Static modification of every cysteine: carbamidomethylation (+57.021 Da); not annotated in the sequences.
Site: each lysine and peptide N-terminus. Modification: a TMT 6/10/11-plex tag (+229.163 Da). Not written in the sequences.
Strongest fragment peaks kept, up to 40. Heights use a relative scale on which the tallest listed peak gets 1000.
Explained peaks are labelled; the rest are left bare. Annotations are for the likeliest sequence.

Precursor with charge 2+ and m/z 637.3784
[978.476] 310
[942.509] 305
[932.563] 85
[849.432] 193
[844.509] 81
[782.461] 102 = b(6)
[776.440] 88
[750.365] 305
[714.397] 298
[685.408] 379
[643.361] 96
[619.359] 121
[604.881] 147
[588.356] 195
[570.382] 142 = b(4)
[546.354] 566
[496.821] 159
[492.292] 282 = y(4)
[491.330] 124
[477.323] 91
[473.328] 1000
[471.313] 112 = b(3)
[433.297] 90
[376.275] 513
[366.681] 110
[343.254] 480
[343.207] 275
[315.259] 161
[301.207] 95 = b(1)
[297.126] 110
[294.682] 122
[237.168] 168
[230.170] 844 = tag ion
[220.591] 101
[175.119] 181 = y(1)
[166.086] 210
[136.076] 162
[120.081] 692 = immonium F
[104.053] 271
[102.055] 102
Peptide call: ALGVPN(deam)AVFR - leaning
Precursor neutral mass: 1272.742 Da

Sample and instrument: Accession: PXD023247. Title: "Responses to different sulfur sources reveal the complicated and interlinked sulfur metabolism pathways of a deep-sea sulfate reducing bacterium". Species sampled: Oceanidesulfovibrio marinus. Experimental condition: run type: fraction series; strain: CS1; material: cells. Peptides were produced with trypsin as the protease. The spectra come from Q Exactive Plus, and fragmentation was by HCD.